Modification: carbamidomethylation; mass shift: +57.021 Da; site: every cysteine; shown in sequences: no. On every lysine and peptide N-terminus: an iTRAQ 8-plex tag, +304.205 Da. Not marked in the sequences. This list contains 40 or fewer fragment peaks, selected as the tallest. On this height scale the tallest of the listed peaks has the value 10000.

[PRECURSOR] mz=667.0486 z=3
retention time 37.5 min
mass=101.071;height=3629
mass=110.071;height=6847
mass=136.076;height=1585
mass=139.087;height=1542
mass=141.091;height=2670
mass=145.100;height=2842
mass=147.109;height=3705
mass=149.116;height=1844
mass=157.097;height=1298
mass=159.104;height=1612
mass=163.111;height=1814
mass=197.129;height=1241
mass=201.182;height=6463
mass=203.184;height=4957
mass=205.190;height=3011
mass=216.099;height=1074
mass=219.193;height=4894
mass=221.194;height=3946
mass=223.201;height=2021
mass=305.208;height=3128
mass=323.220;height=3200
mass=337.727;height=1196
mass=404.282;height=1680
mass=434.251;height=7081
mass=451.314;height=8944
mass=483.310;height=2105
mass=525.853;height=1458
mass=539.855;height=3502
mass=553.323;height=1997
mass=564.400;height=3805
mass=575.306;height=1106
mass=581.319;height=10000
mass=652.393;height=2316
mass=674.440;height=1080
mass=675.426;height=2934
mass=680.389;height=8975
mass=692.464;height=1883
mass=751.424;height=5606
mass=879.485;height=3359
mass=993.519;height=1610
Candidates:
1. EFVAQNNTVQIK (prob. 0.99)
Modified residues: only the fixed ones | Matched intensity: 49% | Measured neutral mass: 1998.124 Da
Peak assignments:
mass=101.071;height=3629 [imm Q]
mass=110.071;height=6847 [unknown]
mass=136.076;height=1585 [unknown]
mass=139.087;height=1542 [unknown]
mass=141.091;height=2670 [unknown]
mass=145.100;height=2842 [unknown]
mass=147.109;height=3705 [unknown]
mass=149.116;height=1844 [unknown]
mass=157.097;height=1298 [unknown]
mass=159.104;height=1612 [unknown]
mass=163.111;height=1814 [unknown]
mass=197.129;height=1241 [unknown]
mass=201.182;height=6463 [unknown]
mass=203.184;height=4957 [unknown]
mass=205.190;height=3011 [unknown]
mass=216.099;height=1074 [unknown]
mass=219.193;height=4894 [unknown]
mass=221.194;height=3946 [unknown]
mass=223.201;height=2021 [unknown]
mass=305.208;height=3128 [whole tag]
mass=323.220;height=3200 [unknown]
mass=337.727;height=1196 [unknown]
mass=404.282;height=1680 [unknown]
mass=434.251;height=7081 [b1]
mass=451.314;height=8944 [y1]
mass=483.310;height=2105 [unknown]
mass=525.853;height=1458 [unknown]
mass=539.855;height=3502 [unknown]
mass=553.323;height=1997 [a2]
mass=564.400;height=3805 [y2]
mass=575.306;height=1106 [unknown]
mass=581.319;height=10000 [b2]
mass=652.393;height=2316 [a3]
mass=674.440;height=1080 [unknown]
mass=675.426;height=2934 [y3-NH3]
mass=680.389;height=8975 [b3]
mass=692.464;height=1883 [y3]
mass=751.424;height=5606 [b4]
mass=879.485;height=3359 [b5]
mass=993.519;height=1610 [b6]

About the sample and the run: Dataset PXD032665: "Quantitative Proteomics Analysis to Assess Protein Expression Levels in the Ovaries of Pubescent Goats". The origin of the sample is Capra hircus. Protease for the digest: trypsin. Acquired on Q Exactive HF.